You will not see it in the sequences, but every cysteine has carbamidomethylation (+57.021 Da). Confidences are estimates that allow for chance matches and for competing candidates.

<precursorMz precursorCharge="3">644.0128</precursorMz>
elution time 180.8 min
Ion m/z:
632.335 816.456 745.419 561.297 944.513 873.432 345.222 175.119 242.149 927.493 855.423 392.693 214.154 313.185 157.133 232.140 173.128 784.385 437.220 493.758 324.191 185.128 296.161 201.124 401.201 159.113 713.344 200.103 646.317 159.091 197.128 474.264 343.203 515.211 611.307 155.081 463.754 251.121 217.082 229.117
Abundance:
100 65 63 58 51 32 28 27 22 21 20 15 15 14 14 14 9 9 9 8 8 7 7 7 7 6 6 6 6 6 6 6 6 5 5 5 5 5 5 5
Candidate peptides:
#1 QIVESSSAAIQALASEIGR	0.99
Formula: C81H140N24O30; Calculated monoisotopic mass: 1929.0167 Da; Precursor error: -0.1 ppm; Intensity explained: 86%; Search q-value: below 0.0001; Source protein: Probable chemotaxis transducer (PA4633, Q9HVF8); Protein positions: 509-527; Order not fixed by the main ion series: Q1-I2, V3-A9
Peak annotations:
- 157.133: internal AI-CO
- 175.119: y1+
- 185.128: internal AI
- 200.103: internal QA
- 201.124: internal VE-CO
- 214.154: a2+
- 217.082: internal ES
- 229.117: internal VE
- 232.140: y2+
- 242.149: b2+
- 313.185: internal AIQ
- 324.191: b3-NH3+
- 345.222: y3+
- 401.201: internal LASE
- 463.754: y9-H2O++
- 474.264: y4+
- 561.297: y5+
- 632.335: y6+
- 713.344: b7-H2O+
- 745.419: y7+
- 784.385: b8-H2O+
- 816.456: y8+
- 855.423: b9-H2O+
- 873.432: b9+
- 927.493: y9-NH3+
- 944.513: y9+

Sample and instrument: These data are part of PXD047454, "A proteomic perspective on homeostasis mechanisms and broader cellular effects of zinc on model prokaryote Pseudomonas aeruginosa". Source organism: Pseudomonas aeruginosa PAO1. Sample details: material: cells; medium: M9 minimal medium; time: 16 h (mid-log phase). The sample was digested using trypsin. Analysis was carried out on Q Exactive.